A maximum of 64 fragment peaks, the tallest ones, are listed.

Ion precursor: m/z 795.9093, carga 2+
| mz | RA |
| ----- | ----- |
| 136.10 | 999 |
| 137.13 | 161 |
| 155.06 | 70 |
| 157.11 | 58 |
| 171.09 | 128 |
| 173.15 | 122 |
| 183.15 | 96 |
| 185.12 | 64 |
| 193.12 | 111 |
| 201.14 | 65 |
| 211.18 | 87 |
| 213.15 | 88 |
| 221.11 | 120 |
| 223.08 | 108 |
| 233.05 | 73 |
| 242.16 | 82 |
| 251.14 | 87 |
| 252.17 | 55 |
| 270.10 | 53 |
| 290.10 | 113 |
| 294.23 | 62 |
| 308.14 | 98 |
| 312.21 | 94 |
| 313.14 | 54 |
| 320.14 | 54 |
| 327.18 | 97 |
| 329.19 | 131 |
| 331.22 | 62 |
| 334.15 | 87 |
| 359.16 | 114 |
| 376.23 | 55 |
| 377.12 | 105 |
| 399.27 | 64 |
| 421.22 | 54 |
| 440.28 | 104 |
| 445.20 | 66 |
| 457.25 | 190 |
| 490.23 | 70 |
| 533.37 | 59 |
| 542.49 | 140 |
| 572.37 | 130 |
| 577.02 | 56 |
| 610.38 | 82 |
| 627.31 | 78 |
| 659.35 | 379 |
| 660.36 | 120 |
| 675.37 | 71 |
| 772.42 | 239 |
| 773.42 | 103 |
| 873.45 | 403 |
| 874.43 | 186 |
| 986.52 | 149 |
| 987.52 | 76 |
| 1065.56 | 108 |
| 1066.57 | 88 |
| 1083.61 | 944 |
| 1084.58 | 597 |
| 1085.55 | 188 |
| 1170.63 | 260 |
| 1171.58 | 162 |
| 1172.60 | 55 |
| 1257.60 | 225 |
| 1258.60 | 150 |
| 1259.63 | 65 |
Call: IGYSSPLTLSDQSSK[+8.0142] (0.99)
PTMs: a heavy SILAC label on K15 | Intensity explained: 68% | Bonds covered: 13 of 14 | Protein: Long-chain-fatty-acid--CoA ligase 4 (ACSL4, O60488) | Residues: 340-354 | Species: Homo sapiens | Measured neutral mass: 1589.804 Da
Assignments:
155.06 → y1
242.16 → y2
329.19 → y3
457.25 → y4
572.37 → y5
659.35 → y6
772.42 → y7
873.45 → y8
986.52 → y9
1083.61 → y10
542.49 → y10²⁺
1170.63 → y11
1257.60 → y12
171.09 → b2
334.15 → b3
421.22 → b4
312.21 → y3-NH3
440.28 → y4-NH3
1065.56 → y10-H2O
533.37 → y10-H2O²⁺
490.23 → b5-H2O
136.10 → imm. Y
660.36 → y6+i
773.42 → y7+i
874.43 → y8+i
987.52 → y9+i
1084.58 → y10+i
1171.58 → y11+i
1258.60 → y12+i

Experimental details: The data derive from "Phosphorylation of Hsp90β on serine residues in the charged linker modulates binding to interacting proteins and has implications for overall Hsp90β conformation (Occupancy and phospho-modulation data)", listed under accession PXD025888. Derived from Homo sapiens. Tandem mass spectra were obtained on Orbitrap Fusion. Fragment masses are of low resolution, good to about 0.5 m/z.